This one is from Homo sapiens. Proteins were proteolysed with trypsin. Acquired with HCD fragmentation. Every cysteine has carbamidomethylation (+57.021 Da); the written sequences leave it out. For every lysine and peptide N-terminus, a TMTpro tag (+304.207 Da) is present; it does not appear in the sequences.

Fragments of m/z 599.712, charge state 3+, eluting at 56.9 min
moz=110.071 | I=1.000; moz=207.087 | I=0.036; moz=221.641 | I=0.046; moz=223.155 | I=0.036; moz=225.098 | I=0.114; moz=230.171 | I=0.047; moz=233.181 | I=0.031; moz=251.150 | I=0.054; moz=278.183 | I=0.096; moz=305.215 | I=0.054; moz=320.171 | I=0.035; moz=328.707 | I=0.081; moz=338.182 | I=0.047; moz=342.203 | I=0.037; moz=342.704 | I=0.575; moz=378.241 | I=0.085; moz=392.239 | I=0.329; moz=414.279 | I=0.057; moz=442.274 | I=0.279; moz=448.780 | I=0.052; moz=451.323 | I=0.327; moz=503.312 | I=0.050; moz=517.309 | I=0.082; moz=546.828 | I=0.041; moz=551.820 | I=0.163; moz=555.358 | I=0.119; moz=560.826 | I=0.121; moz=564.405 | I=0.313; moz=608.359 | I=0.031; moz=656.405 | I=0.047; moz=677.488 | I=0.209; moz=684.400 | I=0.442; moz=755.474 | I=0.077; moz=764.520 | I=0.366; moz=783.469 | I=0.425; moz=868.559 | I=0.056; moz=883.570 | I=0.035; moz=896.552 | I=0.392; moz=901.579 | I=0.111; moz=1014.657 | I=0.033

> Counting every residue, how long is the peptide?
A total of 10 residues.

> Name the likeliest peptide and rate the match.
HLEVLHSLLK
Assignment confidence: 99%

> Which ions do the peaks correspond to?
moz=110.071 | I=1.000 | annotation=immonium H; moz=207.087 | I=0.036 | annotation=internal HS-H2O; moz=221.641 | I=0.046 | annotation=b1²⁺; moz=223.155 | I=0.036 | annotation=internal LH-CO; moz=225.098 | I=0.114 | annotation=internal HS; moz=230.171 | I=0.047 | annotation=?; moz=233.181 | I=0.031 | annotation=?; moz=251.150 | I=0.054 | annotation=internal LH; moz=278.183 | I=0.096 | annotation=b2²⁺; moz=305.215 | I=0.054 | annotation=cleaved tag; moz=320.171 | I=0.035 | annotation=internal LHS-H2O; moz=328.707 | I=0.081 | annotation=?; moz=338.182 | I=0.047 | annotation=internal LHS; moz=342.203 | I=0.037 | annotation=internal LEV; moz=342.704 | I=0.575 | annotation=b3²⁺; moz=378.241 | I=0.085 | annotation=?; moz=392.239 | I=0.329 | annotation=b4²⁺; moz=414.279 | I=0.057 | annotation=a1; moz=442.274 | I=0.279 | annotation=b1; moz=448.780 | I=0.052 | annotation=b5²⁺; moz=451.323 | I=0.327 | annotation=y1; moz=503.312 | I=0.050 | annotation=?; moz=517.309 | I=0.082 | annotation=b6²⁺; moz=546.828 | I=0.041 | annotation=?; moz=551.820 | I=0.163 | annotation=b7-H2O²⁺; moz=555.358 | I=0.119 | annotation=b2; moz=560.826 | I=0.121 | annotation=b7²⁺; moz=564.405 | I=0.313 | annotation=y2; moz=608.359 | I=0.031 | annotation=b8-H2O²⁺; moz=656.405 | I=0.047 | annotation=a3; moz=677.488 | I=0.209 | annotation=y3; moz=684.400 | I=0.442 | annotation=b3; moz=755.474 | I=0.077 | annotation=a4; moz=764.520 | I=0.366 | annotation=y4; moz=783.469 | I=0.425 | annotation=b4; moz=868.559 | I=0.056 | annotation=a5; moz=883.570 | I=0.035 | annotation=y5-H2O; moz=896.552 | I=0.392 | annotation=b5; moz=901.579 | I=0.111 | annotation=y5; moz=1014.657 | I=0.033 | annotation=y6

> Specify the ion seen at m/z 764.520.
You are looking at y4 at m/z 764.520, which corresponds to the last 4 residues (SLLK), charge 1+.

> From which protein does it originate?
Dystonin (DST, Q03001), residues 4319 to 4328.

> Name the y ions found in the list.
y1, y2, y3, y4, y5 and y6.

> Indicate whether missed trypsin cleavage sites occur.
The peptide contains none.